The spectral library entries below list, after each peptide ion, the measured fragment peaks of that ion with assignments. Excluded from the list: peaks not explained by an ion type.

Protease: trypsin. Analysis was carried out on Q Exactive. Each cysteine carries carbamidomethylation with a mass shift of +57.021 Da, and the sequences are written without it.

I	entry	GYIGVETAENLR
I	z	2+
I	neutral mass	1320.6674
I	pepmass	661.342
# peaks
136.076 1.00 "Y immonium" / 158.093 0.05 "y1-NH3" / 171.113 0.03 "IG internal" / 175.120 0.26 "y1" / 193.098 0.41 "a2"
221.092 0.20 "b2" / 249.160 0.46 "YI-CO internal" / 277.155 0.11 "YI internal" / 391.198 0.03 "b4" / 402.246 0.06 "y3"
602.324 0.10 "y5" / 703.376 0.24 "y6" / 814.401 0.05 "y7-H2O" / 832.412 0.49 "y7" / 931.478 0.07 "y8"
988.505 0.69 "y9"
//
Confidence: 0.99

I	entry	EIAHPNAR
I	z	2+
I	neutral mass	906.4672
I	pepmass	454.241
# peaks
84.045 0.02 "E-H2O immonium" / 86.097 0.08 "L/I immonium" / 102.056 0.02 "a1" / 110.072 0.43 "H immonium" / 175.119 0.07 "y1"
181.109 0.09 "AH-CO internal" / 209.103 0.11 "AH internal" / 212.103 0.03 "PN internal" / 215.139 0.28 "a2" / 225.124 0.02 "b2-H2O"
229.129 0.02 "y4²⁺" / 243.134 0.04 "b2" / 246.157 0.02 "y2" / 283.141 0.02 "PNA internal" / 343.172 0.03 "y3-NH3"
360.201 0.02 "y3" / 423.236 0.04 "a4" / 433.220 0.04 "b4-H2O" / 439.242 0.01 "y4-H2O" / 440.226 0.09 "y4-NH3"
451.231 0.01 "b4" / 457.253 1.00 "y4" / 594.311 0.31 "y5" / 665.348 0.31 "y6" / 907.479 0.03 "p"
//
Confidence: 0.99